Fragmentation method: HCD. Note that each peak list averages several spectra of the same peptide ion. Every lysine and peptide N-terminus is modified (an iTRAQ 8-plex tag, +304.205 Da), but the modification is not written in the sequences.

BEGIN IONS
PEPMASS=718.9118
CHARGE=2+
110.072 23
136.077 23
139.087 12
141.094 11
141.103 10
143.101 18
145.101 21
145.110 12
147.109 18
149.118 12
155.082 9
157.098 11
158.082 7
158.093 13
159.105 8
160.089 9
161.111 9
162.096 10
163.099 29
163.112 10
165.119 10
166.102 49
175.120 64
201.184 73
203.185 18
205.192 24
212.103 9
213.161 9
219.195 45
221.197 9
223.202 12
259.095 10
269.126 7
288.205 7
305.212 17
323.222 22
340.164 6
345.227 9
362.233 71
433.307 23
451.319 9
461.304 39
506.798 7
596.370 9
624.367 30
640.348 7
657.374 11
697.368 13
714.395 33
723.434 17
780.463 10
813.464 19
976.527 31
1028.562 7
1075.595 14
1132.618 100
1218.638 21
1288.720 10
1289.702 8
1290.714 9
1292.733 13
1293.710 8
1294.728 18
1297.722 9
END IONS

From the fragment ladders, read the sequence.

Precursor m/z 718.9118, charge 2+, neutral mass 1435.809 Da.

The y-ion series, read from the C-terminus, with a start of 19.018 (water plus a proton):
y1 175.120: +156.102 = R
y2 288.205: +113.085 = L/I
y? 657.374: +369.169 = a gap, left open
y? 714.395: +57.021 = G
y? 813.464: +99.069 = V
y? 976.527: +163.063 = Y
y? 1075.595: +99.068 = V
Remainder from the last y ion to MH+: 361.22 = G with the terminal +304.21

From the N-terminus, the b series, with one proton (1.007) as its origin:
b1 362.233: +361.226 = G with the terminal +304.21
b2 461.304: +99.071 = V
b3 624.367: +163.063 = Y
b4 723.434: +99.067 = V
b5 780.463: +57.029 = G

Combined: GVYVG[369.169]LR. These steps give only the mass of each gap. L is written for L/I.

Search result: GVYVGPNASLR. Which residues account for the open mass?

Gap 369.169 -> PNAS (369.165)
The peptide's calculated mass is 1435.809 Da.

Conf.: 99%
Peak labels:
mz,ion
1132.618,b(9)-NH3
362.233,b(1)
175.120,y(1)
461.304,b(2)
714.395,y(7)
976.527,y(9)
624.367,b(3)
136.077,imm. Y
433.307,a(2)
813.464,y(8)
723.434,b(4)
305.212,tag ion
1075.595,y(10)
697.368,y(7)-NH3
158.093,y(1)-NH3
157.098,VG internal
657.374,y(6)
780.463,b(5)
212.103,PN internal
596.370,a(3)
155.082,GP internal
288.205,y(2)
640.348,y(6)-NH3
269.126,GPN internal
340.164,GPNA internal